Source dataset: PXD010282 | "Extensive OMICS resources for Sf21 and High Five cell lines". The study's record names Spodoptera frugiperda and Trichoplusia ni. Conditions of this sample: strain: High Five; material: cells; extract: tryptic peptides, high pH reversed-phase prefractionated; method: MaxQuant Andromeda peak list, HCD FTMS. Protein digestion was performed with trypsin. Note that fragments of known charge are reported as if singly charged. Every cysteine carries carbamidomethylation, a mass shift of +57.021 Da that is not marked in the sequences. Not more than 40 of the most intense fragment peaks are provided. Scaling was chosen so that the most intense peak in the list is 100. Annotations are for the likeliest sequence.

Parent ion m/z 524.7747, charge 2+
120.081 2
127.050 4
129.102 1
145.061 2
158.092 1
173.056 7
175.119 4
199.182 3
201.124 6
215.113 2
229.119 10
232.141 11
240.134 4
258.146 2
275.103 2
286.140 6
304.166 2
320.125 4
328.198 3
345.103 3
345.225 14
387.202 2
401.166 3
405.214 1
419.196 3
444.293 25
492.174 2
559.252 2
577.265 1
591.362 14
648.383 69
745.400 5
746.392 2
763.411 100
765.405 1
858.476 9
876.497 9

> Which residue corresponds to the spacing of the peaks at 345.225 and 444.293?
For a gap of 99.068, the match is valine (V), with residue mass 99.068.

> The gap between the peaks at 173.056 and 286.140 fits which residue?
The gap comes to 113.084. The residue that fits is leucine or isoleucine (L/I), residue mass 113.084.

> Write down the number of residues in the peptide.
The peptide is 10 residues long.

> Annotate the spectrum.
  175.12 y1
  232.14 y2
  345.23 y3
  444.29 y4
  591.36 y5
  648.38 y6
  763.41 y7
  876.50 y8
  173.06 b2
  286.14 b3
  401.17 b4
  158.09 y1-NH3
  215.11 y2-NH3
  328.20 y3-NH3
  745.40 y7-H2O
  858.48 y8-H2O
  145.06 a2
  258.15 a3
  201.12 int(DI-CO)
  229.12 int(DI)
  304.17 int(GFV)
  320.13 int(DGF)
  419.20 int(DGFV)
  120.08 imm. F

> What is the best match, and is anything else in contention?
GDIDGFVLGR (confidence 99%)

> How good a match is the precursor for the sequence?
m/z calculated: 524.7747. Resulting error: -0.1 ppm.

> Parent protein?
Uncharacterized protein LOC113497022 (LOC113497022, A0A7E5VV90, Trichoplusia ni), residues 341 to 350.

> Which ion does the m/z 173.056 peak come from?
At m/z 173.056 the ion is b2, which denotes the first 2 residues (GD), charge 1+.

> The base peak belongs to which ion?
m/z 763.411, ion y7, the last 7 residues (DGFVLGR), charge 1+.